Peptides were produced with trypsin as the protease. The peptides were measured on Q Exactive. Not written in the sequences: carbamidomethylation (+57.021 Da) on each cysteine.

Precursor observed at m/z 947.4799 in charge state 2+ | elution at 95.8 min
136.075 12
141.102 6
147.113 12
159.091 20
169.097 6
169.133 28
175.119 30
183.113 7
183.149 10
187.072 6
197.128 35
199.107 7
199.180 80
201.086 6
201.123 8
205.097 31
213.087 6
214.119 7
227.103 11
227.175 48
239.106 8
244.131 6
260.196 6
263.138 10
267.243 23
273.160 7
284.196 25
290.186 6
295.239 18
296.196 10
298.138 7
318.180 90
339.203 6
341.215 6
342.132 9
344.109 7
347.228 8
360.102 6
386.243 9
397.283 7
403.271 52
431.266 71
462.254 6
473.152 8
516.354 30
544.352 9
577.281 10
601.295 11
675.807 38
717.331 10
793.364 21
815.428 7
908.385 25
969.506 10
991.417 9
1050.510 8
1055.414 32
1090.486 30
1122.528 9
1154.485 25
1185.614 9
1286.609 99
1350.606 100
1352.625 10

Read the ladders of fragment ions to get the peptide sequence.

Precursor record: m/z 947.4799 | charge 2+ | neutral mass 1892.945 Da.

y series | from C-terminus | start H2O + H+ (19.018):
y1 147.113: +128.095 = K
y2 260.196: +113.083 = L/I
y3 347.228: +87.032 = S
y4 462.254: +115.026 = D
y5 577.281: +115.027 = D
y7 793.364: +216.083 = perhaps D + T, or E + S (order unknown)
y8 908.385: +115.021 = D
y9 1055.414: +147.029 = M(+15.99)
y10 1154.485: +99.071 = V
y12 1350.606: +196.121 = perhaps P + V (order unknown)
End of the y ladder to MH+: 543.35 = an unassigned stretch

b series, read from the N-terminus, beginning at a proton (1.007):
b2 227.175: +226.168 = maybe L/I + L/I
b4 431.266: +204.091 = perhaps F + G (order unknown)
b5 544.352: +113.086 = L/I

Sequence with mass gaps: (226.168 Da)(204.091 Da)L(196.121 Da)VM(+15.99)D(216.083 Da)DDSLK. Leu and Ile weigh the same, so both are written L.

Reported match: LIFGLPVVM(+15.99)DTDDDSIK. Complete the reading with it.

226.168 Da is LI, whose residues add up to 226.168.
204.091 Da is FG, whose residues add up to 204.090.
196.121 Da is PV, whose residues add up to 196.121.
216.083 Da is TD, whose residues add up to 216.075.
Peptide mass: 1892.944 Da (calculated).

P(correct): 98%
What each peak is: 147.113 = y(1) | 199.180 = a(2) | 227.175 = b(2) | 260.196 = y(2) | 296.196 = internal PVV | 318.180 = internal IFG | 347.228 = y(3) | 403.271 = a(4) | 431.266 = b(4) | 462.254 = y(4) | 516.354 = a(5) | 544.352 = b(5) | 577.281 = y(5) | 675.807 = y(12) 2+ | 793.364 = y(7) | 908.385 = y(8) | 991.417 = y(9)-CH4SO | 1055.414 = y(9) | 1090.486 = y(10)-CH4SO | 1154.485 = y(10) | 1286.609 = y(12)-CH4SO | 1350.606 = y(12)